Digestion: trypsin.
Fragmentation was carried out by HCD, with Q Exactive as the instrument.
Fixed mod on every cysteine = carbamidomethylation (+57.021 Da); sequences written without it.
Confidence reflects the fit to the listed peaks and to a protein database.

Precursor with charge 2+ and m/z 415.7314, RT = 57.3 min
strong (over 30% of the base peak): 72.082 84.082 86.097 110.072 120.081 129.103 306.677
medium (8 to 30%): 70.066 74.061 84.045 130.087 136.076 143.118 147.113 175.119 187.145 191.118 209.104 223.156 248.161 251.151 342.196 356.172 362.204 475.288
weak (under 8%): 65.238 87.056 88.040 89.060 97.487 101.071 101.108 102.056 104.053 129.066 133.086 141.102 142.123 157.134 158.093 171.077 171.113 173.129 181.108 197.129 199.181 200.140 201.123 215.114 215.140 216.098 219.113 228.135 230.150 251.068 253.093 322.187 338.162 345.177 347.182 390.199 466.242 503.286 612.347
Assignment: FAHLNTK (99%)
PTMs: none; Formula: C38H59N11O10; Calculated mass: 829.4446 Da; Matched intensity: 71%; Backbone bonds with an ion: 6 of 6; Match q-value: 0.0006
What each peak is: 147.113 is y_1 +K; 248.161 is y_2 +T; 362.204 is y_3 +N; 475.288 is y_4 +L; 612.347 is y_5 +H; 306.677 is y_5 2+; 342.196 is y_6 2+ +A; 219.113 is b_2 +FA; 356.172 is b_3 +H; 129.103 is y_1-H2O; 130.087 is y_1-NH3; 230.150 is y_2-H2O; 345.177 is y_3-NH3; 338.162 is b_3-H2O; 191.118 is a_2; 181.108 is AH-CO internal; 200.140 is LN-CO internal; 209.104 is AH internal; 216.098 is NT internal; 223.156 is HL-CO internal; 228.135 is LN internal; 251.151 is HL internal; 322.187 is AHL internal; 466.242 is HLNT internal; 74.061 is imm T; 84.082 is imm K-NH3; 86.097 is imm L/I; 87.056 is imm N; 101.108 is imm K; 110.072 is imm H; 120.081 is imm F